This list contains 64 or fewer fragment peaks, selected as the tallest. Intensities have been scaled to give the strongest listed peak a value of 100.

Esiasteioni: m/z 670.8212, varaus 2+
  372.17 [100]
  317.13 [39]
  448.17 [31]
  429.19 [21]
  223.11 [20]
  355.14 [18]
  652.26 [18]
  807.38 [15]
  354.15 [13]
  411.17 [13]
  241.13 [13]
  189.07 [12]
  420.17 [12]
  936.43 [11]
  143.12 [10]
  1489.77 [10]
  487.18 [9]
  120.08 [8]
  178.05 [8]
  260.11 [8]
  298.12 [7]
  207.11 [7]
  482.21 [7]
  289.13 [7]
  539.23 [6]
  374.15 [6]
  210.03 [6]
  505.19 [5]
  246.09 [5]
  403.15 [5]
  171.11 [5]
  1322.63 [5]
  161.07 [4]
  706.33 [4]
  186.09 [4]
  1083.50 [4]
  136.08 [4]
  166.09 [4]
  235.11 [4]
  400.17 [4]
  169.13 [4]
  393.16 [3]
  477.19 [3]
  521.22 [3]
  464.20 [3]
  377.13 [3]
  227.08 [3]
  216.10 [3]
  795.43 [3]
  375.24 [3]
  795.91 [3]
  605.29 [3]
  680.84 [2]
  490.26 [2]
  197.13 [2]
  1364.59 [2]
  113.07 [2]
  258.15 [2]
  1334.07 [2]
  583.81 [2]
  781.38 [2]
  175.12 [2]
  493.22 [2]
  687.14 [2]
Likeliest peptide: GLSFETTDDSLR (probable)
PTMs: none; Molecular formula: C56H89N15O23; Precursor mass error: +1.7 ppm; Bonds covered: 9 of 11; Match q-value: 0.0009; Observed mass: 1339.628 Da; Cleavage: one end was not made by the enzyme; Order taken from the database: G1-L2, S10-L11
Assignments: y1+ 175.12 | y3+ 375.24 | y4+ 490.26 | y5+ 605.29 | y6+ 706.33 | y7+ 807.38 | y8+ 936.43 | y9+ 1083.50 | b2+ 171.11 | b3+ 258.15 | a2+ 143.12 | Imm-F 120.08

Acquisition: The sample is from Homo sapiens. Sample details: strain: HEK293T; material: cell lysate immunoprecipitate; genotype: overexpression of tagged ZMYND8, ubiquitin and SPOP. The peptides come from proteins digested with trypsin. The instrument was LTQ Orbitrap Elite. Where isotope peaks gave a fragment's charge, it was converted to its singly charged m/z.